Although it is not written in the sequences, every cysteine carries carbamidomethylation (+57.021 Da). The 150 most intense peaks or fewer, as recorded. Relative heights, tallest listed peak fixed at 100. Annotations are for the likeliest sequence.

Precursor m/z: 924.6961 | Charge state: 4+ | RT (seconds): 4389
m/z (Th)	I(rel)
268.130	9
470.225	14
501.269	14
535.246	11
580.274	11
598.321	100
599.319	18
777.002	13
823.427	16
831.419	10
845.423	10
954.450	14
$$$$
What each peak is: no assignments
Best candidate: unknown
Observed mass: 3694.755 Da

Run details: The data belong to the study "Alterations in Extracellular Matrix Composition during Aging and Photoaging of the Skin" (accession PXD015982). Material from Homo sapiens was analysed. Conditions of this sample: material: skin, inner arm (sun-protected); extract: insoluble ECM fraction (CNBr digest). Digest: trypsin. The instrument was LTQ Orbitrap Velos, and the fragmentation method was HCD.